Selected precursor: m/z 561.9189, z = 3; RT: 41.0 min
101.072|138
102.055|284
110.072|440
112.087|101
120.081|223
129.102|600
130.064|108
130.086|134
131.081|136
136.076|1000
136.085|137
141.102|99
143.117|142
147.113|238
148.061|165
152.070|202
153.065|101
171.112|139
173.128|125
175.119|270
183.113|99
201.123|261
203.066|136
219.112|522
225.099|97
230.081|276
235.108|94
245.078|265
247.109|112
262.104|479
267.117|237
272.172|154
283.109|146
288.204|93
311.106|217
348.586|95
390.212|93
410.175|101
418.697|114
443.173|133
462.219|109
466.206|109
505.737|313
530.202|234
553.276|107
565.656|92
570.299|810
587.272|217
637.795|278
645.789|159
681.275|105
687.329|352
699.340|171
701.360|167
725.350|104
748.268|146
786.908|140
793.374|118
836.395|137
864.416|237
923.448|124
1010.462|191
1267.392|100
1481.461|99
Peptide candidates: {"YM(ox)VTYSSHEPSNPR": "firm"}
PTMs: oxidation on M2 | Elemental formula: C72H106N20O25S | Share of listed intensity explained: 44% | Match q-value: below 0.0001 | Protein: Eukaryotic translation initiation factor 3 subunit B (AXG93_2646s1190, A0A176W7B0) | Taxon: Marchantia polymorpha | Residues whose order the peaks leave open: Y1-M2, P10-N12
Fragment assignments:
* 136.08 = immonium Y
* 570.30 = y5
* 110.07 = immonium H
* 687.33 = y12²⁺
* 505.74 = y9²⁺
* 102.06 = immonium E
* 637.80 = y11²⁺
* 175.12 = y1
* 587.27 = y10²⁺
* 311.11 = b2
* 1010.46 = y9
* 699.34 = y6
* 272.17 = y2
* 283.11 = a2
* 836.40 = y7
* 923.45 = y8
* 418.70 = y7²⁺
* 247.11 = b2-CH4SO
* 462.22 = y8²⁺
* 553.28 = y5-NH3
* 112.09 = immonium R-NH3
* 410.18 = b3

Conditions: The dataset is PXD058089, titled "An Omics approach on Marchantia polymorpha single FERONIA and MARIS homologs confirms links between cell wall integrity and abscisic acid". Derived from Marchantia polymorpha. Protein digestion was performed with trypsin. Acquisition details: instrument Q Exactive Plus, fragmentation HCD.